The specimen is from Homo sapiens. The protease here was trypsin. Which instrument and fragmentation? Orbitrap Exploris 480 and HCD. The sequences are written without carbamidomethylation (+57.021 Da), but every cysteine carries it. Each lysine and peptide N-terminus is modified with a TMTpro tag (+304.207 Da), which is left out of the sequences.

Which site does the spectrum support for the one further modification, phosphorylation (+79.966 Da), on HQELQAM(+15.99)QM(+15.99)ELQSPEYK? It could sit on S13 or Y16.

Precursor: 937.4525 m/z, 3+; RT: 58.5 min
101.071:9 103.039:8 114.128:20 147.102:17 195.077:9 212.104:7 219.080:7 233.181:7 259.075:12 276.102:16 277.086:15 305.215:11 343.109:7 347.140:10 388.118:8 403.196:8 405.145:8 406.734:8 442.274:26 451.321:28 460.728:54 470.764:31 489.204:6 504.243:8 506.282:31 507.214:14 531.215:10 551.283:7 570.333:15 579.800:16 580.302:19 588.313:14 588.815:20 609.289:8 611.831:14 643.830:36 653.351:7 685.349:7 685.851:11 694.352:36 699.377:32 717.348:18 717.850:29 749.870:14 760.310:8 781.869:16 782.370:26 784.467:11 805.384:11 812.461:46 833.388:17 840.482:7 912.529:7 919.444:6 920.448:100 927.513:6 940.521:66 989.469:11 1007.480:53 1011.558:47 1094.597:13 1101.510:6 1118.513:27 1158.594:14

The modification is located at Y16, i.e. HQELQAM(+15.99)QM(+15.99)ELQSPEY(+79.97)K. The ion evidence from y4^2 at 460.728, y2 at 694.352 and y4 at 920.448 matches a modified Y16 and not a modification on S13.

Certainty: 99%
Peak identities: 920.448 y4, 940.521 b5, 460.728 y4^2, 1007.480 y5, 1011.558 b6, 812.461 b4, 694.352 y2, 643.830 b8^2, 699.377 b3, 506.282 b6^2, 470.764 b5^2, 717.850 b9^2 M+1, 451.321 y1, 1118.513 y6-NH3, 782.370 b10^2 M+1, 442.274 b1, 580.302 b7^2 M+1, 717.348 b9^2, 276.102 int(M(+15.99)Q), 781.869 b10^2, 579.800 b7^2, 277.086 int(M(+15.99)E), 570.333 b2, 1158.594 b7, 1094.597 b7-CH4SO, 259.075 int(M(+15.99)E-H2O), 989.469 y5-H2O, 805.384 y3-H2O, 784.467 a4, 305.215 tag ion, 347.140 int(QAM(+15.99)), 101.071 imm Q, 504.243 y5^2, 405.145 int(QM(+15.99)E), 403.196 y3-H2O^2, 406.734 b4^2, 912.529 a5, 219.080 int(AM(+15.99))